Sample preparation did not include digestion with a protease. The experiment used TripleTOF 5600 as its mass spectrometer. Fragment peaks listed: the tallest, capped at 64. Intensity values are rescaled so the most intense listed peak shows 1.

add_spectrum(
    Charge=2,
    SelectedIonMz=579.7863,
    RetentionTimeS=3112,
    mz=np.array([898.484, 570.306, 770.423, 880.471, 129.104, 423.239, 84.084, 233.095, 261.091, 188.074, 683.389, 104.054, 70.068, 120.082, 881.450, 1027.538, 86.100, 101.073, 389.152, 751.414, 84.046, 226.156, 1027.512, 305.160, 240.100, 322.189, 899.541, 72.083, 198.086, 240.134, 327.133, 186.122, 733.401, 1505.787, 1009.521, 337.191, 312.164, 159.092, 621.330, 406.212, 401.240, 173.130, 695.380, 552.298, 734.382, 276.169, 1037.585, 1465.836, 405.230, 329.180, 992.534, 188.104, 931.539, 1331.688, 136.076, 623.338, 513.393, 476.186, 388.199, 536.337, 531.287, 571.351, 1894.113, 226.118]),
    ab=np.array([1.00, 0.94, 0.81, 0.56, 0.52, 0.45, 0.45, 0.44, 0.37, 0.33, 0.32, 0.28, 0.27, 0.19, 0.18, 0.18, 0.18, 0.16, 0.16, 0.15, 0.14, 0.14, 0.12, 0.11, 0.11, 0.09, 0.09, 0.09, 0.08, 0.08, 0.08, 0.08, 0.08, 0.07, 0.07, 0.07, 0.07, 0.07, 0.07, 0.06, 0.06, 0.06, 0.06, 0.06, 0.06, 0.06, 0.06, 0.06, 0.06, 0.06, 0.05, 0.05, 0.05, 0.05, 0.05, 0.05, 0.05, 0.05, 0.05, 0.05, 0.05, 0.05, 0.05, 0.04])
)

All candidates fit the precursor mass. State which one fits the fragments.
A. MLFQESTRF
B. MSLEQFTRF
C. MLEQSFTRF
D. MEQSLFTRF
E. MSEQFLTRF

Select D (MEQSLFTRF). Counting the matched b and y ions gives 3 for A, 4 for B, 4 for C, 10 for D and 5 for E.

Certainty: confident
Matched peaks:
898.484 → y7
570.306 → y4
770.423 → y6
880.471 → y7-H2O
423.239 → y3
233.095 → a2
261.091 → b2
683.389 → y5
104.054 → immonium M
120.082 → immonium F
881.450 → y7-NH3
389.152 → b3
84.046 → immonium E-H2O
1027.512 → y8
305.160 → y2-NH3
322.189 → y2
1009.521 → y8-H2O
406.212 → y3-NH3
552.298 → y4-H2O
405.230 → y3-H2O
476.186 → b4